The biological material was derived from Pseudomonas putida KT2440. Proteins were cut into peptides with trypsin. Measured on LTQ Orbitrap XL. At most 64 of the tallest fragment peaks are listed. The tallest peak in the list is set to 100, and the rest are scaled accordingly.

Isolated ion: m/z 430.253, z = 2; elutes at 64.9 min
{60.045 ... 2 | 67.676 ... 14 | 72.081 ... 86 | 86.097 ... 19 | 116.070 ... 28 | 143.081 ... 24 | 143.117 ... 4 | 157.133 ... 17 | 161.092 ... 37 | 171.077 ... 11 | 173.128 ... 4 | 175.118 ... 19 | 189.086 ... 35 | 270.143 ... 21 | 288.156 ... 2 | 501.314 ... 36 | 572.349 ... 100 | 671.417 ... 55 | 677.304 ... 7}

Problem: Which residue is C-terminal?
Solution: R = arginine.

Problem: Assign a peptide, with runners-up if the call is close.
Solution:
1) STVANIVR (confidence 98%)

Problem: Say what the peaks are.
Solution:
ion	m/z
y1	175.118
y4	501.314
y5	572.349
y6	671.417
b2	189.086
b3	288.156
b2-H2O	171.077
b3-H2O	270.143
a1	60.045
a2	161.092
immonium V	72.081
immonium L/I	86.097

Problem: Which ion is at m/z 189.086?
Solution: m/z 189.086 corresponds to b2, i.e. the first 2 residues (ST), charge 1+.

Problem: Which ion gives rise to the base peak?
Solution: m/z 572.349, ion y5, the last 5 residues (ANIVR), charge 1+.

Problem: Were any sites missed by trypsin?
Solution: No, none.

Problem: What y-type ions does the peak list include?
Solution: y1, y4, y5 and y6.